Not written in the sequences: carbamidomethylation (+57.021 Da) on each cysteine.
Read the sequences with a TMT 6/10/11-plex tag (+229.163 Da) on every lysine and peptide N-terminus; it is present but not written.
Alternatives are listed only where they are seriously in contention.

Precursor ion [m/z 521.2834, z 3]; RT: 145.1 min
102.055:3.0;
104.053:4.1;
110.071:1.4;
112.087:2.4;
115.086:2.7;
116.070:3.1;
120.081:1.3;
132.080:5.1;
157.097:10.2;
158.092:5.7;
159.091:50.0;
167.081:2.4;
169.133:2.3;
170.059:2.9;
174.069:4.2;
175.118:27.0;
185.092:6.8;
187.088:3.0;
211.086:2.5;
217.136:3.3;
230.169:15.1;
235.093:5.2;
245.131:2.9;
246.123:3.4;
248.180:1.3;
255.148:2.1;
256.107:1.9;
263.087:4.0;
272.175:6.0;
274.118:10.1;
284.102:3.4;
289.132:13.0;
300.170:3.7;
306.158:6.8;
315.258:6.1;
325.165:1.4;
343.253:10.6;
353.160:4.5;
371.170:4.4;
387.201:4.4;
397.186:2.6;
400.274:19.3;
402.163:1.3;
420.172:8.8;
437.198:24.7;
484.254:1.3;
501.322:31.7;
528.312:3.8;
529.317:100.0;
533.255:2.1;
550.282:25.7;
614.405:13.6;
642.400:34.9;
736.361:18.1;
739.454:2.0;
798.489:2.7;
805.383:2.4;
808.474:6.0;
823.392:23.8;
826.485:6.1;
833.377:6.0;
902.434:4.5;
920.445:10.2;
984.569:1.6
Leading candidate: LGELPSWIMMR
Confidence: very strong, 99%
Alternatives: none found
Modifications: only the fixed ones
Formula: C68[13C]4H117N16[15N]O17S2
Theoretical neutral mass: 1560.8359 Da
Matched intensity: 91%
Bond coverage: 10 of 10
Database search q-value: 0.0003
Source protein: ATP synthase F(0) complex subunit f, mitochondrial (Atp5mf, P56135)
Taxon: Mus musculus
Precursor neutral mass: 1560.828 Da
Residues whose order the peaks leave open: none
Peak labels: 529.32 b3, 159.09 imm(W), 642.40 b4, 501.32 a3, 175.12 y1, 550.28 y4, 437.20 y3, 823.39 y6, 400.27 b2, 736.36 y5, 230.17 whole tag, 614.41 a4, 289.13 y2-NH3, 343.25 b1, 157.10 int PS-CO, 920.45 y7, 274.12 int SW, 420.17 y3-NH3, 185.09 int PS, 306.16 y2, 315.26 a1, 826.49 b6, 808.47 b6-H2O, 272.18 int WI-CO, 158.09 y1-NH3, 235.09 int MM-CO, 902.43 y7-H2O, 353.16 int PSW-H2O, 371.17 int PSW, 387.20 int SWI, 104.05 imm(M), 263.09 int MM, 300.17 int WI, 246.12 int SW-CO, 217.14 int IM-CO, 102.06 imm(E), 245.13 int IM, 798.49 a6, 805.38 y6-H2O, 112.09 imm(R-NH3), 167.08 int PS-H2O, 533.26 y4-NH3, 739.45 b5, 256.11 int SW-H2O, 484.25 int LPSW

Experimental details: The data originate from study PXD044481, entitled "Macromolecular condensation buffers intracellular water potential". The specimen is from Mus musculus. Sample details: material: primary lung fibroblasts; tmt channels: control, hypoosmotic, hyperosmotic, low temperature, high temperature (duplicates) mixed in one run. Protein digestion was performed with trypsin. Note that the data were acquired on Q Exactive with HCD fragmentation.